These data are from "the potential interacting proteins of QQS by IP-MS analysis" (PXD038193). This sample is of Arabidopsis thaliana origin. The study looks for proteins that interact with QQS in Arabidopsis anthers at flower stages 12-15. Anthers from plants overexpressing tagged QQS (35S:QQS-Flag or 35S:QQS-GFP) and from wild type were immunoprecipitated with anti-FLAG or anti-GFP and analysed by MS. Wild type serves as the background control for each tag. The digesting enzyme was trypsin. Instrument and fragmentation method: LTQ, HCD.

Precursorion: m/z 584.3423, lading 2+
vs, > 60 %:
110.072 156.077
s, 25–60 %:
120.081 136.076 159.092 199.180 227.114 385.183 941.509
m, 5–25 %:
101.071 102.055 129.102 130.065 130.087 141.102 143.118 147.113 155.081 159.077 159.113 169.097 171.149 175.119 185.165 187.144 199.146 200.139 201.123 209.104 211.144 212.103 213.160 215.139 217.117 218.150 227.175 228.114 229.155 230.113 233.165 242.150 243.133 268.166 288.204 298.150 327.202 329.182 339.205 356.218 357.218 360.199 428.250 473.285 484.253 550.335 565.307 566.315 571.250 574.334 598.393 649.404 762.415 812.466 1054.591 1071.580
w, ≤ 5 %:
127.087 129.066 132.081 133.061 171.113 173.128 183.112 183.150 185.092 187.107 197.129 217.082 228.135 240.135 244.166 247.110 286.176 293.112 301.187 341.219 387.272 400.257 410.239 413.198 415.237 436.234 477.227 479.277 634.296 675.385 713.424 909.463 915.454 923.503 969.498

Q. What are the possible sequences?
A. {"IIEYVYVLR": "confident"}

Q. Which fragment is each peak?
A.
175.12	y1
288.20	y2
387.27	y3
550.34	y4
649.40	y5
812.47	y6
941.51	y7
1054.59	y8
227.18	b2
356.22	b3
923.50	y7-18
199.18	a2
102.06	immonium E
136.08	immonium Y

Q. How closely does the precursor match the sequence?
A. Expected m/z 584.3422; deviation +0.1 ppm.

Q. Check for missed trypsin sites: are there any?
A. None present.

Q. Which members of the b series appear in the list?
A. b2 and b3.

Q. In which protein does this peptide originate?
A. Glutathione S-transferase U26 (GSTU26, Q9SHH8), residues 206 to 214 (not unique: other genes encoding it, 3).